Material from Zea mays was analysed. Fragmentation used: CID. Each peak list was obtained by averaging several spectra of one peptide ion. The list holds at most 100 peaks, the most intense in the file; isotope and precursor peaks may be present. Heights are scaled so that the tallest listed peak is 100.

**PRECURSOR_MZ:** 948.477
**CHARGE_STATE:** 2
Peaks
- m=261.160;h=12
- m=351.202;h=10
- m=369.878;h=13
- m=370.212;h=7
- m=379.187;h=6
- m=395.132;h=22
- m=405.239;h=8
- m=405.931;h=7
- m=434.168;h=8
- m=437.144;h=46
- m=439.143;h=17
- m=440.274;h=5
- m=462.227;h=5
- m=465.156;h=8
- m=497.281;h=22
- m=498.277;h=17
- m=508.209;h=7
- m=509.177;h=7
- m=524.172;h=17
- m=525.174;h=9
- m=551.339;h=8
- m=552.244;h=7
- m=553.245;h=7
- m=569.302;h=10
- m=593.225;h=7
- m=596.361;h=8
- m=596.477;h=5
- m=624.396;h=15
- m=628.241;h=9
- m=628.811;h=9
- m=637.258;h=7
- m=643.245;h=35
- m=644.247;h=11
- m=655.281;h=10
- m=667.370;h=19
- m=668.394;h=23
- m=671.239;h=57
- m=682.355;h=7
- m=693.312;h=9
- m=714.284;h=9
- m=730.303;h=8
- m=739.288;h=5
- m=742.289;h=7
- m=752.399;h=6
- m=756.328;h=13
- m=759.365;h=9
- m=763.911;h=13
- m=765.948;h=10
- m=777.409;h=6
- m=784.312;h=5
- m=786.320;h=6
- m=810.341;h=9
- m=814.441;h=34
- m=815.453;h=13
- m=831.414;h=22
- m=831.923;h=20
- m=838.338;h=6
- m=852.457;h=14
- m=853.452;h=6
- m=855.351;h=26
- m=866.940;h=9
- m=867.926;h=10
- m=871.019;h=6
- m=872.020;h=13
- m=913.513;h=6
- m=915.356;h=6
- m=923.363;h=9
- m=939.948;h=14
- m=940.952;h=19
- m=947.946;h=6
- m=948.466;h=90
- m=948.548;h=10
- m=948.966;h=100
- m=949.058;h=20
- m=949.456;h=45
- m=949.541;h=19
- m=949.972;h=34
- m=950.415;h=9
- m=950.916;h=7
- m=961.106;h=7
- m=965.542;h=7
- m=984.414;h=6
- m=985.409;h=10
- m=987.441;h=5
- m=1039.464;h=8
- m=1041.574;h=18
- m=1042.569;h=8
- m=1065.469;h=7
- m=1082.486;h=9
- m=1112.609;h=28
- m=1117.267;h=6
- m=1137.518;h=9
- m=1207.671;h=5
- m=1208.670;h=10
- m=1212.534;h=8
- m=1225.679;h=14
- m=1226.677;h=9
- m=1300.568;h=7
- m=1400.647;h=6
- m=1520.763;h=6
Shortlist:
- YAC(cam)EFLAQVFAVHVNK: 0.99
Mods: carbamidomethylation on C3 | Elemental formula: C88H130N22O23S | Calculated mass: 1894.9400 Da | Intensity explained: 58% | Bonds covered: 13 of 15 | Protein: Phytochrome A (PHYA1, P19862) | Location: 387-402 | Protein's organism: Zea mays | Residues the ladder does not order: H13-V14, N15-K16
Fragment assignments: 261.160 y(2), 395.132 b(3), 437.144 int. C(cam)EF, 497.281 y(4), 524.172 b(4), 525.174 b(4) 13C, 596.361 y(5), 643.245 a(5), 644.247 a(5) 13C, 667.370 y(6), 671.239 b(5), 756.328 a(6), 784.312 b(6), 814.441 y(7), 815.453 y(7) 13C, 831.414 y(14)++, 831.923 y(14)++ 13C, 855.351 b(7), 866.940 y(15)++, 913.513 y(8), 939.948 prec-NH3++, 948.466 prec++, 948.966 prec++ 13C, 949.456 prec++ 13C2, 949.972 prec++ 13C3, 1041.574 y(9), 1042.569 y(9) 13C, 1065.469 b(9)-NH3, 1082.486 b(9), 1112.609 y(10), 1208.670 y(11)-NH3, 1212.534 b(10)-NH3, 1225.679 y(11), 1226.677 y(11) 13C, 1300.568 b(11)